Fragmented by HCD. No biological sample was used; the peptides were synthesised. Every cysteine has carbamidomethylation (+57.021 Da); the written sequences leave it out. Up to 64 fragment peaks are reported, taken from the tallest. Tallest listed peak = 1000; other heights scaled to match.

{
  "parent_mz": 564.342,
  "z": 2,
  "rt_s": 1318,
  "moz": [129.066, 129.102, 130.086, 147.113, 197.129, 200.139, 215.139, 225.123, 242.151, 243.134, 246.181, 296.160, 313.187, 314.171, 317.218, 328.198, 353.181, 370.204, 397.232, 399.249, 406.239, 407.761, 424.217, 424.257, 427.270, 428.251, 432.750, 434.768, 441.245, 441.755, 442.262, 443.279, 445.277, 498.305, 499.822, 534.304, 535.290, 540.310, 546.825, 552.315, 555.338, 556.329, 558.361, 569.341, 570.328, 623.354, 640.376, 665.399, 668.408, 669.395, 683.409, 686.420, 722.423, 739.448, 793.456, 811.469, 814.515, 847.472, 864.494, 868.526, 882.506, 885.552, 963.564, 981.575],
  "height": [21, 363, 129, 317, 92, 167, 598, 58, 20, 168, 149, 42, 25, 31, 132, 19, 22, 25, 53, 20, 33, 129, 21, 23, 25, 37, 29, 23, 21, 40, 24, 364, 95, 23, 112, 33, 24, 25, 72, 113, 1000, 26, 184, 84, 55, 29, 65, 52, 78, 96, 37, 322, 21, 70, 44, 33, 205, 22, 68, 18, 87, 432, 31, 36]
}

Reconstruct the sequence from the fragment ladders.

At charge 2+, a precursor m/z of 564.342 gives a neutral mass of 1126.669 Da.

In the y series, reading runs from the C-terminus and begins at water plus a proton (19.018):
y1 147.113: +128.095 = K
y2 246.181: +99.068 = V
y3 317.218: +71.037 = A
y4 445.277: +128.059 = Q
y5 558.361: +113.084 = L/I
y6 686.420: +128.059 = Q
y7 814.515: +128.095 = K
y8 885.552: +71.037 = A
Mass difference, last y ion to MH+: 242.12 = perhaps E + L/I, or K + N (order unknown)

b-ion ladder, read starting at the N-terminus, from a single proton (1.007):
b2 243.134: +242.127 = perhaps E + L/I, or K + N (order unknown)
b3 314.171: +71.037 = A
b4 442.262: +128.091 = K
b5 570.328: +128.066 = Q
b6 683.409: +113.081 = L/I
b7 811.469: +128.060 = Q
b8 882.506: +71.037 = A
b9 981.575: +99.069 = V
The last b ion falls 128.09 short of MH+ minus water, which corresponds to K

Combined: {242.127}AKQLQAVK. These steps give only the mass of each gap. Mass does not tell L from I, so L stands for either.

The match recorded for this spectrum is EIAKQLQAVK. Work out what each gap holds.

242.127: EI, 242.127 by calculation
Whole peptide: calculated 1126.671 Da, measured 1126.669.

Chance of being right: 99%
Matched peaks: {"555.34": "precursor-H2O²⁺", "215.14": "a2", "885.55": "y8", "443.28": "y8²⁺", "129.10": "y1-H2O", "686.42": "y6", "147.11": "y1", "814.52": "y7", "558.36": "y5", "243.13": "b2", "200.14": "internal AK", "246.18": "y2", "317.22": "y3", "407.76": "y7²⁺", "130.09": "y1-NH3", "552.32": "b5-H2O", "499.82": "y9²⁺", "669.40": "y6-NH3", "445.28": "y4", "882.51": "b8", "864.49": "b8-H2O", "225.12": "b2-H2O", "570.33": "b5", "397.23": "b7-H2O²⁺", "665.40": "b6-H2O", "793.46": "b7-H2O", "296.16": "b3-H2O", "441.76": "b8²⁺", "683.41": "b6", "428.25": "y4-NH3", "981.58": "b9", "811.47": "b7", "406.24": "b7²⁺", "314.17": "b3", "963.56": "b9-H2O", "432.75": "b8-H2O²⁺", "313.19": "internal LQA", "427.27": "y4-H2O", "442.26": "b4", "424.26": "b4-H2O", "434.77": "y8-NH3²⁺", "498.31": "internal KQLQ", "441.25": "internal QLQA", "242.15": "internal QL", "399.25": "y7-NH3²⁺", "328.20": "internal AKQ", "868.53": "y8-NH3"}